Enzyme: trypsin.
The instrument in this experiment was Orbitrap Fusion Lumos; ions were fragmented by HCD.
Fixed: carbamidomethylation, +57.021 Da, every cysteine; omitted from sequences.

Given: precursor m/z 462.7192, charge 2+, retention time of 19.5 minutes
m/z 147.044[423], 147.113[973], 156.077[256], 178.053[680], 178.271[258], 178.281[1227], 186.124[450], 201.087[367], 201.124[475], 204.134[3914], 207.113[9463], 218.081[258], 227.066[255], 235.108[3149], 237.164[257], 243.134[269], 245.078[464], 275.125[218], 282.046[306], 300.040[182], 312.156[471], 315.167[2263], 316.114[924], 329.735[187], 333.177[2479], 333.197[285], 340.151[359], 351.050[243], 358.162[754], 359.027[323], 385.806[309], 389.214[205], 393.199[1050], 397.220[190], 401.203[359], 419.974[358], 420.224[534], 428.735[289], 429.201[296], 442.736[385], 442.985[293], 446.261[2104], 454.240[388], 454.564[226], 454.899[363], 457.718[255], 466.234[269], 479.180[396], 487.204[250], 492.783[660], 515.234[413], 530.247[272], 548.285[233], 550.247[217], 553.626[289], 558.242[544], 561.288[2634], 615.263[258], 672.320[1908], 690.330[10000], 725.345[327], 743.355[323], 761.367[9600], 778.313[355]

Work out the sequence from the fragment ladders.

The precursor has m/z 462.7192 and charge 2+, which gives a neutral mass of 923.424 Da.

y ladder as read from the C-terminus, with water plus a proton (19.018) as the base:
y1 147.113: +128.095 = K
y2 204.134: +57.021 = G
y3 333.177: +129.043 = E
y4 446.261: +113.084 = L/I
y5 561.288: +115.027 = D
y6 690.330: +129.042 = E
y7 761.367: +71.037 = A
From the last y ion to the intact peptide (MH+): 163.06 = Y

b-ion series, N-terminus onward, starting at 1.007 (a proton):
b2 235.108: +234.101 = tentatively A + Y, or F + S, or H + P, order unknown
b4 479.180: +244.072 = tentatively D + E, or M(+15.99) + P, order unknown

Match: YAEDIEGK, calculated mass 923.424 Da. Caveat: nothing in these steps tells L from I.

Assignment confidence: near certain, 99%
Assignments: 690.330 (y6) | 761.367 (y7) | 207.113 (a2) | 204.134 (y2) | 235.108 (b2) | 561.288 (y5) | 333.177 (y3) | 315.167 (y3-H2O) | 446.261 (y4) | 672.320 (y6-H2O) | 147.113 (y1) | 316.114 (internal-AED) | 358.162 (internal-EDI) | 245.078 (internal-ED) | 186.124 (y2-H2O) | 479.180 (b4) | 201.087 (internal-AE) | 340.151 (internal-EDI-H2O) | 743.355 (y7-H2O) | 429.201 (internal-AEDI) | 243.134 (internal-IE) | 227.066 (internal-ED-H2O) | 487.204 (internal-EDIE)